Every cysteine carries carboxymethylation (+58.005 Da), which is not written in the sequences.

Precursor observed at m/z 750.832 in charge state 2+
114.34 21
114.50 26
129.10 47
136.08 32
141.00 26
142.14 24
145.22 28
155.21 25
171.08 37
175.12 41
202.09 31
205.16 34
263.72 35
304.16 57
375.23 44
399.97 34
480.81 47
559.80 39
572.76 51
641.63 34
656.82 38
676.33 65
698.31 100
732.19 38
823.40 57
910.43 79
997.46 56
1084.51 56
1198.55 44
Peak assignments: 175.12 is y1 +R; 304.16 is y2 +E; 676.33 is y6; 823.40 is y7 +F; 910.43 is y8 +S; 997.46 is y9 +S; 1084.51 is y10 +S; 1198.55 is y11 +N; 202.09 is b2 +NS
Best hit: NSTNSSSFGLSDER
Estimated probability: 99%
Modifications: none
Elemental formula: C59H93N19O27
Monoisotopic mass: 1499.6488 Da
Matched intensity: 39%
Protein's organism: Homo sapiens
Measured neutral mass: 1499.649 Da

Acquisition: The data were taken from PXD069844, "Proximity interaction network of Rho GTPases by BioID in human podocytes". The sample comes from Homo sapiens. BioID proximity labelling in immortalized human podocytes with BirA-tagged RhoA, Rac1 and Cdc42 baits. Baits cover wild-type, nucleotide-free and constitutively active forms to map interactors of each nucleotide state. Sample conditions: material: immortalized podocytes, streptavidin pulldown; treatment: BioID bait Cdc42; genotype: wild type. Enzyme: trypsin. MS/MS acquired on Orbitrap Fusion.